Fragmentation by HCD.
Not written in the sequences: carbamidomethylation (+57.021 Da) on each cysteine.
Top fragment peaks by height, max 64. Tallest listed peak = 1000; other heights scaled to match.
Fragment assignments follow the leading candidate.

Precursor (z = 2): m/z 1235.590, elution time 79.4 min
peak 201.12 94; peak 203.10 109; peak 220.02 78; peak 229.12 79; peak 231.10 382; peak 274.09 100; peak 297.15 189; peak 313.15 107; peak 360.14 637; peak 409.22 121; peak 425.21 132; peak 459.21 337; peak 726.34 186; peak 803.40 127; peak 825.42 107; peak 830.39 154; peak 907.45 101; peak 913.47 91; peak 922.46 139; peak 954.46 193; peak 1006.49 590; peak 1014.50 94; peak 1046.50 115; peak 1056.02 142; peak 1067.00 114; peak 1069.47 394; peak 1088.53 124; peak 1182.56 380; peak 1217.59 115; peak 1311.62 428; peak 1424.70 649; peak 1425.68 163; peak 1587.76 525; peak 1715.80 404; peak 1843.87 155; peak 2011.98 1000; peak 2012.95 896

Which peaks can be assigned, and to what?
m/z 409.22: y3 +SFR
m/z 726.34: y6 +TTD
m/z 825.42: y7 +V
m/z 954.46: y8 +E
m/z 1069.47: y9 +D
m/z 1182.56: y10 +I
m/z 1311.62: y11 +E
m/z 1424.70: y12 +L
m/z 1587.76: y13 +Y
m/z 1715.80: y14 +Q
m/z 1843.87: y15 +Q
m/z 2011.98: y17 +PA
m/z 1006.49: y17 2+
m/z 1056.02: y18 2+ +V
m/z 231.10: b2 +TE
m/z 360.14: b3 +E
m/z 459.21: b4 +V
m/z 1046.50: b9
m/z 203.10: a2
m/z 201.12: internal-VT
m/z 229.12: internal-EV
m/z 297.15: internal-PAQ
m/z 425.21: internal-PAQQ

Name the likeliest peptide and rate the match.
{"TEEVPAQQYLEIDEVTTDSFR": "probable"}

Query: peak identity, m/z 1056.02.
The peak at m/z 1056.02 is the ion y18 2+, which here means the last 18 residues (VPAQQYLEIDEVTTDSFR), charge 2+.